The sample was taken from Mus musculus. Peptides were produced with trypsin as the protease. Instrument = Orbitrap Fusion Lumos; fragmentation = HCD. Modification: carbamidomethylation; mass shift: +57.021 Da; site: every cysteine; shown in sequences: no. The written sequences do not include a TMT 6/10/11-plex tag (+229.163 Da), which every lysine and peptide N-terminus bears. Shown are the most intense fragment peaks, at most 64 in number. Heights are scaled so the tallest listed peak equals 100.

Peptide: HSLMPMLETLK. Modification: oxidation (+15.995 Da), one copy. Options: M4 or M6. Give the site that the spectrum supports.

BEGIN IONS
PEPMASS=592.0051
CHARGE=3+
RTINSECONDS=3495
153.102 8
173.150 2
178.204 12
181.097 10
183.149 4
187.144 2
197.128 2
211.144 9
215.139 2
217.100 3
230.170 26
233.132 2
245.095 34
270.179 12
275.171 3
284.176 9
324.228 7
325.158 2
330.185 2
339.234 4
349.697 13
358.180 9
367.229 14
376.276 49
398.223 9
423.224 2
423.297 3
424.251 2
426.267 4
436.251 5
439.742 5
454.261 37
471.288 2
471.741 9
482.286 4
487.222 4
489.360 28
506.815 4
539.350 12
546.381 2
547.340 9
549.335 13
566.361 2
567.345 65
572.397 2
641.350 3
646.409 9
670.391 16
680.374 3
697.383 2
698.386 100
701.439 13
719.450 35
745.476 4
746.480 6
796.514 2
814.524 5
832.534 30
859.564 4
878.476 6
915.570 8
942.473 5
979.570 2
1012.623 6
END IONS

Localization to M6 is in line with b4++ at 349.697, b5++ at 398.223 and b4+ at 698.386; localization to M4 is not. M6 is the site: HSLMPM(ox)LETLK.

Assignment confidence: confident, 99%
Fragment assignments: y1+ = 376.276; y2+ = 489.360; y4+ = 719.450; y5+ = 832.534; y6+ = 979.570; b1+ = 367.229; b2+ = 454.261; b3+ = 567.345; b3++ = 284.176; b4+ = 698.386; b4++ = 349.697; b5++ = 398.223; b6+ = 942.473; b6++ = 471.741; y3-H2O+ = 572.397; y4-H2O+ = 701.439; y5-H2O+ = 814.524; y6-CH4SO+ = 915.570; y7-CH4SO+ = 1012.623; b2-H2O+ = 436.251; b3-H2O+ = 549.335; b3-H2O++ = 275.171; b4-H2O+ = 680.374; b6-CH4SO+ = 878.476; a1+ = 339.234; a2+ = 426.267; a3+ = 539.350; a4+ = 670.391; TL-CO internal = 187.144; TL-H2O internal = 197.128; TL internal = 215.139; PM(ox)-CO internal = 217.100; PM(ox) internal = 245.095; PM(ox)L internal = 358.180; PM(ox)LE internal = 487.222; intact tag = 230.170